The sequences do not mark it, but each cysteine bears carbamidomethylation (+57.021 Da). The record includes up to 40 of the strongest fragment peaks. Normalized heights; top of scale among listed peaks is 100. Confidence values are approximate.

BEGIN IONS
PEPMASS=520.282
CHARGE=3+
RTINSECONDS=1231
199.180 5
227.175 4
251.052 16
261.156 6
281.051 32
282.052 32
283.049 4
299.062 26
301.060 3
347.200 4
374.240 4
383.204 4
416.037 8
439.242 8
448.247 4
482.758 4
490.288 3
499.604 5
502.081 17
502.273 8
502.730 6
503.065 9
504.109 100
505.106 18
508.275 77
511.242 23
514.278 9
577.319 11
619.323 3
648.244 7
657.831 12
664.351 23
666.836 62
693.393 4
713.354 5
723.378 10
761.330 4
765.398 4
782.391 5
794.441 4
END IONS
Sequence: LLSHIETTSSTLEK
Estimated probability: 99%
Mods: none | Calculated monoisotopic mass: 1557.8250 Da | Intensity explained: 30% | Backbone bonds with an ion: 7 of 13 | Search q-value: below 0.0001 | Neutral mass: 1557.824 Da
Identified fragments:
a2: 199.18
b2: 227.18
b6++: 347.20
y7++: 383.20
b8-H2O++: 439.24
b8++: 448.25
b9-H2O++: 482.76
y4: 490.29
precursor-H2O+++: 514.28
y5: 577.32
y12-H2O++: 657.83
y6: 664.35
y12++: 666.84
b6: 693.39
y13++: 723.38
y7: 765.40
b7: 794.44

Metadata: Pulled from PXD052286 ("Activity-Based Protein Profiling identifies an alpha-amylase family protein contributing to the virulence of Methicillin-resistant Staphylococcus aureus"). The sample analysed here came from Staphylococcus aureus. Digestion protease: trypsin. The instrument was LTQ Orbitrap, and the fragmentation method was CID.